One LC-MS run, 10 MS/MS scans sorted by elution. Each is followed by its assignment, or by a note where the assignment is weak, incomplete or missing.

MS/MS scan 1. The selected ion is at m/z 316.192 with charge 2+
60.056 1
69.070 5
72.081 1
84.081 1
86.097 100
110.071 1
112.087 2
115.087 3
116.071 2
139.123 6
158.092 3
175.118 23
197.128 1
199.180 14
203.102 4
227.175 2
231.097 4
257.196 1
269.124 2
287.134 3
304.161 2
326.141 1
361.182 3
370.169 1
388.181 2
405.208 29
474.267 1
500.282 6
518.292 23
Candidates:
  LLGGGSK	likely
Labelled peaks: {"84.081": "imm(K-NH3)", "86.097": "imm(L/I)", "199.180": "a(2)", "227.175": "b(2)", "388.181": "y(5)-NH3", "405.208": "y(5)", "500.282": "y(6)-H2O", "518.292": "y(6)"}

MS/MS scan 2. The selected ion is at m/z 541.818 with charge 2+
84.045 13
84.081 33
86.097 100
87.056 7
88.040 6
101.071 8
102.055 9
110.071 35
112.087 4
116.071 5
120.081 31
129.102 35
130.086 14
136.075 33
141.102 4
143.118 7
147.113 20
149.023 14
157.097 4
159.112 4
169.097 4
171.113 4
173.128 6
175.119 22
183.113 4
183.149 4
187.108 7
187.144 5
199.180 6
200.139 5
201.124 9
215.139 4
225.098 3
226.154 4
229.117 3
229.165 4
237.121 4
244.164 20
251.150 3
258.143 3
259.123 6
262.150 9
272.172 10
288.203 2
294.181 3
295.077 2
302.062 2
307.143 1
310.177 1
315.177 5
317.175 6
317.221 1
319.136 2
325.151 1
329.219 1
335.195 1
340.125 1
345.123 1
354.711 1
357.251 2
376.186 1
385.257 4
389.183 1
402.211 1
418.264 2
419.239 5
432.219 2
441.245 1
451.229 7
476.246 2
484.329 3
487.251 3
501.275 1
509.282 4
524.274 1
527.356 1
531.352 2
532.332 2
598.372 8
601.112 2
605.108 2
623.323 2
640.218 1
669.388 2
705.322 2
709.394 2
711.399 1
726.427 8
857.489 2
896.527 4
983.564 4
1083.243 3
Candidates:
  VSGLQNVLPR	near certain
Cleavages seen: 8 of 9
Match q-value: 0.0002
Residues whose order the peaks leave open: G3-L4
Labelled peaks: {"84.045": "imm(Q-NH3)", "86.097": "imm(L/I)", "87.056": "imm(N)", "101.071": "imm(Q)", "112.087": "imm(R-NH3)", "159.112": "a(2)", "169.097": "b(2)-H2O", "175.119": "y(1)", "187.108": "b(2)", "258.143": "internal-SGL", "272.172": "y(2)", "385.257": "y(3)", "484.329": "y(4)", "598.372": "y(5)", "709.394": "y(6)-NH3", "726.427": "y(6)", "896.527": "y(8)", "983.564": "y(9)"}

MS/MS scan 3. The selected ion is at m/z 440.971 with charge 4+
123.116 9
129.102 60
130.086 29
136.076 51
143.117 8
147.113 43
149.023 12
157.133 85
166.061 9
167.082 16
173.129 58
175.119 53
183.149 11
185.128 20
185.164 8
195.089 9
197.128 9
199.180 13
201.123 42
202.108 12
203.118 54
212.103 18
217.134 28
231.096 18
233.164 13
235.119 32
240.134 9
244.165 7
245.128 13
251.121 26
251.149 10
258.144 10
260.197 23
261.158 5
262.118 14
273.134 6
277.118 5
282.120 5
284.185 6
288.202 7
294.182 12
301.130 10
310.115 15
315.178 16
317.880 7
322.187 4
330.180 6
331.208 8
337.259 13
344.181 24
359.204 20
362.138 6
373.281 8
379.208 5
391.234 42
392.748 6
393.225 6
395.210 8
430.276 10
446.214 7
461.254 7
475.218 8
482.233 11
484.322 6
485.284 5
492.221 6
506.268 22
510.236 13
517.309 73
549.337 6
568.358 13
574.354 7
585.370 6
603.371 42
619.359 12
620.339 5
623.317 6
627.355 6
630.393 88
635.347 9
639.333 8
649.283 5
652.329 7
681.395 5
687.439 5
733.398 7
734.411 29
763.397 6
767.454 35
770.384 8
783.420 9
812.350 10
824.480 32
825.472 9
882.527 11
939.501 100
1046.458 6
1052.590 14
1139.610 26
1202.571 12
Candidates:
  IPNPHYFEEKDPFK	very likely
Cleavages seen: 5 of 13
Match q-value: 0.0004
Residues whose order the peaks leave open: I1-H5, Y6-E8, E9-D11
Labelled peaks: {"129.102": "y(1)-H2O", "130.086": "y(1)-NH3", "136.076": "imm(Y)", "147.113": "y(1)", "183.149": "a(2)", "294.182": "y(2)", "391.234": "y(3)", "763.397": "y(6)", "1202.571": "y(9)"}
Likely co-fragmented peptide: AISLDGHLSVGVR, 3+, precursor 441.92. Ions: y(1) 175.119, b(2) 185.128, y(3) 331.208, y(4) 430.276, y(5) 517.309, y(6) 630.393, y(7) 767.454, y(8) 824.480, y(9) 939.501, y(10) 1052.590, y(11) 1139.610

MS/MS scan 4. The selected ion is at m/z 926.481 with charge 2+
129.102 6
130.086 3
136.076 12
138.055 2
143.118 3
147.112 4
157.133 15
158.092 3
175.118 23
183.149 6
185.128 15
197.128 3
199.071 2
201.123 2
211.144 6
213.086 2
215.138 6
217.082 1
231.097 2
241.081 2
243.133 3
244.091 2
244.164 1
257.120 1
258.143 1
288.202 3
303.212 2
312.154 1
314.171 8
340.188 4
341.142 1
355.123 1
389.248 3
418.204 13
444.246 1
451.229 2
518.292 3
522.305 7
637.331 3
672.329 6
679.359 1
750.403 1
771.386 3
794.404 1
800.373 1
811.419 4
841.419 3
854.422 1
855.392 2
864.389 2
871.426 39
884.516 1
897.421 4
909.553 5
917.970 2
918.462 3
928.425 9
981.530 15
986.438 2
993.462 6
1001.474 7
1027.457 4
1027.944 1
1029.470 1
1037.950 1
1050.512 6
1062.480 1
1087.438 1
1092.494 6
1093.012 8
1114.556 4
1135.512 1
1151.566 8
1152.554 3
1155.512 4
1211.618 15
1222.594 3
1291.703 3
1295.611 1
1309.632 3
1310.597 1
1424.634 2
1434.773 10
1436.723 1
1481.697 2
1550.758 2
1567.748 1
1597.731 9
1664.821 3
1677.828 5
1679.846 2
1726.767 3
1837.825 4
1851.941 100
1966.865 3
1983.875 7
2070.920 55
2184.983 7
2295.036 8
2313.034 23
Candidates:
  AVPLESLRDPQLDQDR	very likely
Cleavages seen: 5 of 15
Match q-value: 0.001
Residues whose order the peaks leave open: A1-V2, P3-R8, P10-D13, Q14-D15
Labelled peaks: {"143.118": "a(2)", "158.092": "y(1)-NH3", "175.118": "y(1)", "418.204": "y(3)", "841.419": "y(14)++", "871.426": "y(7)", "917.970": "precursor-NH3++", "981.530": "b(9)", "986.438": "y(8)", "1434.773": "b(13)", "1567.748": "y(13)-NH3", "1664.821": "y(14)-NH3", "1677.828": "b(15)", "1851.941": "precursor"}
Likely co-fragmented peptide: EENGDSATGNELDYALR, 2+, precursor 927.41. Ions: y(2) 288.202, y(4) 522.305, y(5) 637.331, y(9) 1050.512, y(10) 1151.566, y(11) 1222.594, y(12) 1309.632

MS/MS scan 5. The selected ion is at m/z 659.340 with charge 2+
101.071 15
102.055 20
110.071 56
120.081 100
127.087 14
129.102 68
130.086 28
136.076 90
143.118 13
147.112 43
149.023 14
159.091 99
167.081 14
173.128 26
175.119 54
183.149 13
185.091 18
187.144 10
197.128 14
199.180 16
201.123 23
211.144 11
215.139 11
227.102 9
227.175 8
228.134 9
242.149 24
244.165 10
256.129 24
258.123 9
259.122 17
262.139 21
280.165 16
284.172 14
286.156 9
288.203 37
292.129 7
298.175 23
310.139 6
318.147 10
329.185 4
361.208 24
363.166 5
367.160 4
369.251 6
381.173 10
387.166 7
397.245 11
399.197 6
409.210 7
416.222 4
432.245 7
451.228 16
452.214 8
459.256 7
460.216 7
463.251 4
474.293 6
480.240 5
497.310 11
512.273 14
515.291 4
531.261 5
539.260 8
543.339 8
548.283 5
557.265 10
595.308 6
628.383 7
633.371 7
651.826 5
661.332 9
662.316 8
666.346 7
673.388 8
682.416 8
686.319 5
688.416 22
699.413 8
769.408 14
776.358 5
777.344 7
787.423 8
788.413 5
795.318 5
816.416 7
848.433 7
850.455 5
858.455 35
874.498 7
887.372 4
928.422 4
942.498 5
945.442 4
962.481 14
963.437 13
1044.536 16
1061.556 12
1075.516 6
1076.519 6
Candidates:
  SSVWAEPSIVDK	near certain
Cleavages seen: 7 of 11
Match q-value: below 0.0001
Residues whose order the peaks leave open: S1-V3, E6-S8
Labelled peaks: {"102.055": "imm(E)", "129.102": "y(1)-H2O", "130.086": "y(1)-NH3", "147.112": "y(1)", "159.091": "imm(W)", "256.129": "b(3)-H2O", "262.139": "y(2)", "280.165": "internal-PSI-H2O", "298.175": "internal-PSI", "361.208": "y(3)", "387.166": "internal-WAE", "397.245": "internal-PSIV", "460.216": "b(4)", "474.293": "y(4)", "512.273": "internal-PSIVD", "531.261": "b(5)", "769.408": "y(7)-H2O", "787.423": "y(7)", "858.455": "y(8)", "1044.536": "y(9)"}

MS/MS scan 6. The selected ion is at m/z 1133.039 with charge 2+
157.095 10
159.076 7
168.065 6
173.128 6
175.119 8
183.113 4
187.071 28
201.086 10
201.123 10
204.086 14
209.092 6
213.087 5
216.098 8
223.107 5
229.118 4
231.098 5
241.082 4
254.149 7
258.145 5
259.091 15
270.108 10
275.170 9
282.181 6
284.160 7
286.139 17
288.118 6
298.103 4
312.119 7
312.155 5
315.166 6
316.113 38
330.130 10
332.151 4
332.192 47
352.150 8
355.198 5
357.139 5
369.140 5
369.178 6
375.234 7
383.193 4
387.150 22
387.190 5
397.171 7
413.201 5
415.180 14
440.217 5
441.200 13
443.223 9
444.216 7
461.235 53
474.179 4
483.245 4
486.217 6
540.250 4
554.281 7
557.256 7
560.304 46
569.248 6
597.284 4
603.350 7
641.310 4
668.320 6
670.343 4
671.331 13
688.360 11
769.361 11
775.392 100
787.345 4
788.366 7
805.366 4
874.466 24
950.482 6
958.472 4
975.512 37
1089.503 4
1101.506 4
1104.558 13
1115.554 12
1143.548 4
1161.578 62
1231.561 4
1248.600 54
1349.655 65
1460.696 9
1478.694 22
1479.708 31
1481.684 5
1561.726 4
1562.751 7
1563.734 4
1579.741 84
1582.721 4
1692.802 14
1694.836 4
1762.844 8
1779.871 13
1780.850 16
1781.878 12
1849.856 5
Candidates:
  VGEEASLTETSGETVSQVEGGAK	near certain
Cleavages seen: 19 of 22
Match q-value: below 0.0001
Residues whose order the peaks leave open: V1-G2, G21-K23
Labelled peaks: {"157.095": "b(2)", "159.076": "internal-AS", "187.071": "internal-GE", "201.086": "internal-EA", "201.123": "y(2)-NH3", "213.087": "internal-TE-H2O", "216.098": "internal-SQ", "229.118": "internal-VE", "231.098": "internal-TE", "241.082": "internal-EE-H2O", "258.145": "a(3)", "259.091": "internal-EE", "270.108": "internal-EAS-H2O", "275.170": "y(3)", "286.139": "b(3)", "288.118": "internal-EAS", "298.103": "internal-GEE-H2O", "312.119": "internal-EEA-H2O", "315.166": "y(4)-NH3", "316.113": "internal-GEE", "330.130": "internal-EEA", "332.192": "y(4)", "387.150": "internal-GEEA", "397.171": "b(4)-H2O", "415.180": "b(4)", "443.223": "y(5)-H2O", "444.216": "y(5)-NH3", "461.235": "y(5)", "486.217": "b(5)", "560.304": "y(6)", "668.320": "b(7)-H2O", "670.343": "y(7)-H2O", "671.331": "y(7)-NH3", "688.360": "y(7)", "769.361": "b(8)-H2O", "775.392": "y(8)", "874.466": "y(9)", "958.472": "y(10)-NH3", "975.512": "y(10)", "1104.558": "y(11)", "1143.548": "y(12)-H2O", "1161.578": "y(12)", "1231.561": "y(13)-NH3", "1248.600": "y(13)", "1349.655": "y(14)", "1460.696": "y(15)-H2O", "1478.694": "y(15)", "1479.708": "y(15) isotope", "1561.726": "y(16)-H2O", "1579.741": "y(16)", "1692.802": "y(17)", "1762.844": "y(18)-NH3", "1779.871": "y(18)"}

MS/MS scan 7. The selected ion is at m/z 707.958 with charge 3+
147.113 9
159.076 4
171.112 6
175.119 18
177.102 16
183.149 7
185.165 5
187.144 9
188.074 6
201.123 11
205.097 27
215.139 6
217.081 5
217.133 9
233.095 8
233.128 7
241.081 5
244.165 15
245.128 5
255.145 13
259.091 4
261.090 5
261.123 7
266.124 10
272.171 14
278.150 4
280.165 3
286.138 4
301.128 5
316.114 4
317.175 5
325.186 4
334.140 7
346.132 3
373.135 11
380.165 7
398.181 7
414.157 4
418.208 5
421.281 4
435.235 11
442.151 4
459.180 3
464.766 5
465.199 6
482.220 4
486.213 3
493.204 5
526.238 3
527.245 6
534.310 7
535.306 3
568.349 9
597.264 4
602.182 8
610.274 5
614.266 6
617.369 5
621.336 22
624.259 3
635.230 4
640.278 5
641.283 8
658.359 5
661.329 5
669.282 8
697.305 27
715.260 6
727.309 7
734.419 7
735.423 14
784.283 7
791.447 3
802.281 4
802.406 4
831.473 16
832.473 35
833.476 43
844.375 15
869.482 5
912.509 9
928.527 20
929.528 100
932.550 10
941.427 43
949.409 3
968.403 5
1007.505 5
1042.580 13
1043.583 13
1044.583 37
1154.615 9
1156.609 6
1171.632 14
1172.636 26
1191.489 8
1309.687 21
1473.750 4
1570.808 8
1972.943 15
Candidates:
  SC[Carbamidomethyl]GHC[Carbamidomethyl]ISYSEPFSQFC[Carbamidomethyl]R	very likely
Cleavages seen: 9 of 16
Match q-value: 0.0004
Residues whose order the peaks leave open: S1-H4, S7-E10, F15-C16
Labelled peaks: {"175.119": "y(1)", "414.157": "a(4)", "442.151": "b(4)", "465.199": "y(3)-NH3", "482.220": "y(3)", "602.182": "b(5)", "610.274": "y(4)", "697.305": "y(5)", "715.260": "b(6)", "784.283": "b(7)-H2O", "844.375": "y(6)", "941.427": "y(7)"}

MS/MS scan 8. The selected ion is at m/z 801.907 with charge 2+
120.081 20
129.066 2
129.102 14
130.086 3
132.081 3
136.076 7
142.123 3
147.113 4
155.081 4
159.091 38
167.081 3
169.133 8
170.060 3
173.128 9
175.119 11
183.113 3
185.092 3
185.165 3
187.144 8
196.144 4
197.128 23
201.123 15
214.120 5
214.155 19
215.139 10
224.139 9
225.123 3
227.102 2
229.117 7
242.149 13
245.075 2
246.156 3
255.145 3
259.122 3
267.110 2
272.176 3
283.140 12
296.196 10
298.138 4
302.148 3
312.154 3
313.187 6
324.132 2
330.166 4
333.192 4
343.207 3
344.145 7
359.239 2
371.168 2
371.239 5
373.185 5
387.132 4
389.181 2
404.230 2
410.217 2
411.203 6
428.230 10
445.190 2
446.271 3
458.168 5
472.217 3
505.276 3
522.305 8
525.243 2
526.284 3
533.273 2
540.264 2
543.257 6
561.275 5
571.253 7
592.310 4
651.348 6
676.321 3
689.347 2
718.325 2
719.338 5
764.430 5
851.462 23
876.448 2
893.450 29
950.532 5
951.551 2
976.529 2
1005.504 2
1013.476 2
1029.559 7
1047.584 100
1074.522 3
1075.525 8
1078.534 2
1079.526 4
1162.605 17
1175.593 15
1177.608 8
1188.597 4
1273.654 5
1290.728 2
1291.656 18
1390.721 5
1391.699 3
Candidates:
  QLWPGQPGFSTAWK	near certain
Cleavages seen: 9 of 13
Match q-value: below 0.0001
Residues whose order the peaks leave open: Q1-L2, G5-Q6, P7-F9
Labelled peaks: {"120.081": "imm(F)", "129.102": "y(1)-H2O", "130.086": "y(1)-NH3", "147.113": "y(1)", "159.091": "imm(W)", "214.155": "a(2)", "224.139": "b(2)-H2O", "225.123": "b(2)-NH3", "242.149": "b(2)", "283.140": "internal-PGQ", "302.148": "internal-PGF", "333.192": "y(2)", "389.181": "internal-PGFS", "404.230": "y(3)", "410.217": "b(3)-H2O", "411.203": "b(3)-NH3", "428.230": "b(3)", "505.276": "y(4)", "592.310": "y(5)", "893.450": "y(8)", "1078.534": "y(10)", "1175.593": "y(11)"}

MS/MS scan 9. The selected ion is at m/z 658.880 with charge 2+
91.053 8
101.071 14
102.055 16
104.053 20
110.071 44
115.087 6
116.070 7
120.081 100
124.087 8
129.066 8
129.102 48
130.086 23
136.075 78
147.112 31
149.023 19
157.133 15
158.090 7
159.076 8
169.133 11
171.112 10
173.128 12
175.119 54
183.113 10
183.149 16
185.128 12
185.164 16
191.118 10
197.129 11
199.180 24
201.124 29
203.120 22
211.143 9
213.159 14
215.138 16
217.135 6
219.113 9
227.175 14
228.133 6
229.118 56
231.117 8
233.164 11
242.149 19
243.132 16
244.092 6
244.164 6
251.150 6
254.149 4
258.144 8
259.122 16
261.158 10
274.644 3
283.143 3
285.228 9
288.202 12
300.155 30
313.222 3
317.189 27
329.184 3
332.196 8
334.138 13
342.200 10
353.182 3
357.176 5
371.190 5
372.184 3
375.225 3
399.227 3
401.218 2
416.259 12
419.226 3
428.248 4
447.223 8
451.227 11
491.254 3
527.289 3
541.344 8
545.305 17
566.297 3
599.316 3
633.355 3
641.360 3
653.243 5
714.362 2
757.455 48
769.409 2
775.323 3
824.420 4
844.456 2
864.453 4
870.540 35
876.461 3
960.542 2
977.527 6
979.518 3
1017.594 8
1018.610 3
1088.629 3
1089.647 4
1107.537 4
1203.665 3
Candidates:
  IGEKFLSLPANK	near certain
Cleavages seen: 7 of 11
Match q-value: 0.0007
Residues whose order the peaks leave open: F5-P9
Labelled peaks: {"102.055": "imm(E)", "120.081": "imm(F)", "129.102": "y(1)-H2O", "130.086": "y(1)-NH3", "147.112": "y(1)", "171.112": "b(2)", "261.158": "y(2)", "300.155": "b(3)", "332.196": "y(3)", "428.248": "b(4)", "1017.594": "y(9)", "1203.665": "y(11)"}

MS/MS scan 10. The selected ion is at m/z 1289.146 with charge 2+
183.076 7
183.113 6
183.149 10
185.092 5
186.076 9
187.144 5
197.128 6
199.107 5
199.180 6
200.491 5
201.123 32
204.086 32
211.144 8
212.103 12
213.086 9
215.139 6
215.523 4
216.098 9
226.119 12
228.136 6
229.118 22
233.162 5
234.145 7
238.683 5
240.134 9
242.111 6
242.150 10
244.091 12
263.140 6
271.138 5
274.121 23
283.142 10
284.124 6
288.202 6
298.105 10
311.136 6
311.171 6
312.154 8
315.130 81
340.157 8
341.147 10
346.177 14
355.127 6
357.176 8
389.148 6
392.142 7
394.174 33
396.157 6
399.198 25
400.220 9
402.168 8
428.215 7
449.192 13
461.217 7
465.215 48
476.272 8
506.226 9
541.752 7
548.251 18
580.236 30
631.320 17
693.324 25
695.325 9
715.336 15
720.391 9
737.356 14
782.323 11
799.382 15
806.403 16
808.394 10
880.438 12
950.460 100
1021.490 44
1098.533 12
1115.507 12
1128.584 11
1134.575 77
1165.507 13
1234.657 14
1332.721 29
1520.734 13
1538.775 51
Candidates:
  AQDIEAGDGTTSVVVLAGSLLDAC[Carbamidomethyl]SK	very likely
Cleavages seen: 12 of 25
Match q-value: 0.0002
Residues whose order the peaks leave open: A1-D3, E5-V13, G18-S19, S25-K26
Labelled peaks: {"183.076": "b(2)-NH3", "183.113": "internal-SL-H2O", "201.123": "internal-SL", "216.098": "internal-AGS", "229.118": "internal-DI", "234.145": "y(2)", "242.150": "internal-LAG", "244.091": "internal-QD", "298.105": "b(3)-NH3", "315.130": "b(3)", "357.176": "internal-QDI", "394.174": "y(3)", "400.220": "a(4)", "428.215": "b(4)", "465.215": "y(4)", "580.236": "y(5)", "693.324": "y(6)", "782.323": "b(8)-H2O", "806.403": "y(7)", "950.460": "y(9)", "1021.490": "y(10)", "1134.575": "y(11)", "1332.721": "y(13)", "1538.775": "b(16)-H2O"}

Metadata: The analysed material came from Schistosoma mansoni. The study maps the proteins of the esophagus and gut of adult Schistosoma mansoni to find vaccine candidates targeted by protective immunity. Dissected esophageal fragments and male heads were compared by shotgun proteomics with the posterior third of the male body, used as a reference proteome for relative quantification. The sample: material: male posterior third (back end); time: adult, 45 days after mouse infection; sex: male. The protein sample was treated with trypsin for digestion.